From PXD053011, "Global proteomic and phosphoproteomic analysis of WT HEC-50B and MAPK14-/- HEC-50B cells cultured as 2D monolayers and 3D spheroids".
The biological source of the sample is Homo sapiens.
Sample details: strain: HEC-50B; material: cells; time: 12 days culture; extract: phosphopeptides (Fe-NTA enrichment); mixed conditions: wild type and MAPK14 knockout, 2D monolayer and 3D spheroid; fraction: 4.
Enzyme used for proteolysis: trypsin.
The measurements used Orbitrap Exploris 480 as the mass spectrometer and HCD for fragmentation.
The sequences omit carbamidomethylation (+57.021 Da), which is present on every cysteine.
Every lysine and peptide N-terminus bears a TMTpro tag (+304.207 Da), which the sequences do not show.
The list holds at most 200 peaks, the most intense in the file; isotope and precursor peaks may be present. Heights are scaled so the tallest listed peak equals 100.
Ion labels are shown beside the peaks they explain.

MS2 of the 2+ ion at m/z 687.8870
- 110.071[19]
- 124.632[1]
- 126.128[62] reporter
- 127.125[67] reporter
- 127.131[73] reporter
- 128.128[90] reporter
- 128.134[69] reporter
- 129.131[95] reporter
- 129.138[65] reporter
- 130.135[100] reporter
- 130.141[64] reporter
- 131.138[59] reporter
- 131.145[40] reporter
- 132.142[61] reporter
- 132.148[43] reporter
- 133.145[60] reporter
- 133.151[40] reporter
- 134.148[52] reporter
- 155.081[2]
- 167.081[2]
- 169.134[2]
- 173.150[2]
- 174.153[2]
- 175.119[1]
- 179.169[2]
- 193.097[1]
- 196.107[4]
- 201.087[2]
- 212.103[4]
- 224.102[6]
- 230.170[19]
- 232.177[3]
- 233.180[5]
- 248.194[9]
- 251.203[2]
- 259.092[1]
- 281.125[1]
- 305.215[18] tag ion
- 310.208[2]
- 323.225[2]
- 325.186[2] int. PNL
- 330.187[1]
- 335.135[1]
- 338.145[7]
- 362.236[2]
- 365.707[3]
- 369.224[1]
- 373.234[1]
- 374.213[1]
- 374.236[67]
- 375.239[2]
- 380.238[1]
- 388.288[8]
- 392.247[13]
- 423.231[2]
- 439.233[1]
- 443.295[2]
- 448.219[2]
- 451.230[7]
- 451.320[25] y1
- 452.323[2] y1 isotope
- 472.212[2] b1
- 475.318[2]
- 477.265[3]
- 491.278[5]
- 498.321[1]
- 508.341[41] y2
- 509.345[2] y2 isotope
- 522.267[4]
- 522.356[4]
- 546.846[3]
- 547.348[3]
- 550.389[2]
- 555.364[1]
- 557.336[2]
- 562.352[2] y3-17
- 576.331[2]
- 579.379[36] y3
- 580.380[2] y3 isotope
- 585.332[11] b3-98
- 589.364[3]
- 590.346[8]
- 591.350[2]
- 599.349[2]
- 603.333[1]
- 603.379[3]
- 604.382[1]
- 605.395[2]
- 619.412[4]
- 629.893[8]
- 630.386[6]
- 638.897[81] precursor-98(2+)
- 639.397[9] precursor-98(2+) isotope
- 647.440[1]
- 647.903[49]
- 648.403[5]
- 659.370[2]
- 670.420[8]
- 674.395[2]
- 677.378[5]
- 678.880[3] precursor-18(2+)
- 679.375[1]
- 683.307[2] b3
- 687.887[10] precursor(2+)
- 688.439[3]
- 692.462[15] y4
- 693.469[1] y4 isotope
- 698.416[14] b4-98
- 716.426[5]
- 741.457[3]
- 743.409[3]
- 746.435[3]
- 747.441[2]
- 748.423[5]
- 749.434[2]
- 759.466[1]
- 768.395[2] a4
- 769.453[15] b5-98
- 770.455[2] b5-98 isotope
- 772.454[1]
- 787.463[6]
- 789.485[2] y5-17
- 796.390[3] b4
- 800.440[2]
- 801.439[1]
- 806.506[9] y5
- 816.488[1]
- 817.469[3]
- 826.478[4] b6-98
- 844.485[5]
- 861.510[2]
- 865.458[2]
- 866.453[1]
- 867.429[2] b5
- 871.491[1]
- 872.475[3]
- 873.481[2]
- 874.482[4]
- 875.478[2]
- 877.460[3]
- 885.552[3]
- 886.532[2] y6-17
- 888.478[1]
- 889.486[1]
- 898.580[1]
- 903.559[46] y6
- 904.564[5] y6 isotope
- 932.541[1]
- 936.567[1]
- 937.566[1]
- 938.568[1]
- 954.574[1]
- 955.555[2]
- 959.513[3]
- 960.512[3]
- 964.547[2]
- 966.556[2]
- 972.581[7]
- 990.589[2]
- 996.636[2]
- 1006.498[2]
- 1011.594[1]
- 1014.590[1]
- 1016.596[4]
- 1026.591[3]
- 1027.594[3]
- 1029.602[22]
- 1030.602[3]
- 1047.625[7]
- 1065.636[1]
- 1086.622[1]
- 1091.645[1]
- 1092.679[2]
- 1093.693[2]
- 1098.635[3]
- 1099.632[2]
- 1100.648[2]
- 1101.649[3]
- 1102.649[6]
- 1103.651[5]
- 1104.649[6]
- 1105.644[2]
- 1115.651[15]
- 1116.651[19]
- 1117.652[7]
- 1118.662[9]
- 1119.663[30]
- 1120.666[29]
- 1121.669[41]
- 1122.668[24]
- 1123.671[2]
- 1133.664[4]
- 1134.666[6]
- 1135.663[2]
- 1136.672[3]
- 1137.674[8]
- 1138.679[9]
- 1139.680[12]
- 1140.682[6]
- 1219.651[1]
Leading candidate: S[+79.9663]PNLAGK (confident)
Chemical formula: C45[13C]14H102N11[15N]4O19P | Precursor error: +2.1 ppm | Explained intensity: 64% | Bond coverage: 6 of 6 | Species: Homo sapiens